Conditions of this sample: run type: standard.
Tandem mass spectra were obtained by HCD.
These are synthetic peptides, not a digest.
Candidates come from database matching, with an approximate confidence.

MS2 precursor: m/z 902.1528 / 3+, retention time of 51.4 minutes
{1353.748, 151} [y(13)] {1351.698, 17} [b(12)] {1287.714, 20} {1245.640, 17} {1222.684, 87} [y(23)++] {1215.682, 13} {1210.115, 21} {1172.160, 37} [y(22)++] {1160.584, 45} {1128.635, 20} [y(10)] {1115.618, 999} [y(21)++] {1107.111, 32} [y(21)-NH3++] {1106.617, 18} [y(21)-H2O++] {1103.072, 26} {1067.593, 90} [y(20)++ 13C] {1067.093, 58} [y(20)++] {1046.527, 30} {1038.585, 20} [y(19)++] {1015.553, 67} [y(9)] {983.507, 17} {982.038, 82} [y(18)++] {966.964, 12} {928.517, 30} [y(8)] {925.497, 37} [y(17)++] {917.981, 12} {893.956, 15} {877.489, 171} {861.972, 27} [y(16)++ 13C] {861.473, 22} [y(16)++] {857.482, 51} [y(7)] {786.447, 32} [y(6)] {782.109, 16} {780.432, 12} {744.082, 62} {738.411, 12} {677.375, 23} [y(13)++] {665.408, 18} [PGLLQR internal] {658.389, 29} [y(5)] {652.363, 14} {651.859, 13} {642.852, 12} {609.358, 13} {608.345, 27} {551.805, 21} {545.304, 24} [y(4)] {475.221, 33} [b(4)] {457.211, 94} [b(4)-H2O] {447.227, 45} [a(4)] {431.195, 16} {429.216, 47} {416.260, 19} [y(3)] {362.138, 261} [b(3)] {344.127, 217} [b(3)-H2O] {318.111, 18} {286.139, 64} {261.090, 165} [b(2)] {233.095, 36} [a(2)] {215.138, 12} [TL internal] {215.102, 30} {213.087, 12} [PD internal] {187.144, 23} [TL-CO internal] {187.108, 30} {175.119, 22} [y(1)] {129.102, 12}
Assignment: METLPGLLQRPDPGALSAAQLEQLR [very strong]
PTMs: none
Error: -0.4 ppm
Backbone bonds with an ion: 18 of 24
Precursor neutral mass: 2703.437 Da